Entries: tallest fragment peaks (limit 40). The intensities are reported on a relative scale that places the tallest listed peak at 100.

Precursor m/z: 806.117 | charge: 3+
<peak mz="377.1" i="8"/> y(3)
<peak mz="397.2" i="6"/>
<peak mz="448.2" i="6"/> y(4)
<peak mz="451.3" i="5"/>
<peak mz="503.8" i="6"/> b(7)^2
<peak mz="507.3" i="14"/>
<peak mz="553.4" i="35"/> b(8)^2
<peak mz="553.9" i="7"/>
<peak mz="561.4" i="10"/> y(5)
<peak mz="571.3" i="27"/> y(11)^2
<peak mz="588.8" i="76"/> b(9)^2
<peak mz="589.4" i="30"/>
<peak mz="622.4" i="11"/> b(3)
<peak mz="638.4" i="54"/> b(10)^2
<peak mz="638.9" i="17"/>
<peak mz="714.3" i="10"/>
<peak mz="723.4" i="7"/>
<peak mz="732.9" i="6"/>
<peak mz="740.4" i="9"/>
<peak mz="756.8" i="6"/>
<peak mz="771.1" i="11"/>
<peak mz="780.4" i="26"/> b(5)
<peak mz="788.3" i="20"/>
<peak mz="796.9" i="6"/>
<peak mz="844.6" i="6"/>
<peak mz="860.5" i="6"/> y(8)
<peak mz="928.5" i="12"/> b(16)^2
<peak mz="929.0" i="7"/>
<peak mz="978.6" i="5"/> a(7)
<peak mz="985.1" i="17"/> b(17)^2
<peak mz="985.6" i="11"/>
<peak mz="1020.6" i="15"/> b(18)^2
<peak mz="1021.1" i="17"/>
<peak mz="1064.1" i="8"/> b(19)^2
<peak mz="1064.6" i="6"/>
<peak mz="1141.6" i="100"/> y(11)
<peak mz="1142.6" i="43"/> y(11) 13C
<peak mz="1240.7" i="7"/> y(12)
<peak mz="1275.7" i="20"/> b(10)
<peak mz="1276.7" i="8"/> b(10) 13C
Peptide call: [TMTpro]-VFAGTPEVAVPALDALIASDR (0.90)
PTMs: a TMTpro tag on the N-terminus
Molecular formula: C103[13C]7H179N25[15N]2O33
Calculated monoisotopic mass: 2415.3334 Da
Intensity explained: 71%
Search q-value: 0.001
Protein: Methionyl-tRNA formyltransferase (fmt, A0ABY3WQN9)
Residues: 4-24
Peptide ends: one end was not made by the enzyme
Residues whose order the peaks leave open: V1-A3, G4-T5, P6-E7, P11-L13, D14-L16, D20-R21

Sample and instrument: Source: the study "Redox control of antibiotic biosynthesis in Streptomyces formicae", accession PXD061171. Material from Streptomyces formicae was analysed. Recorded for this sample: material: whole-cell biomass; medium: SFM agar; time: 5 days growth. Proteins were subjected to digestion with trypsin. MS instrument: Orbitrap Eclipse | fragmentation: CID. Fragment masses are of low resolution, good to about 0.5 m/z.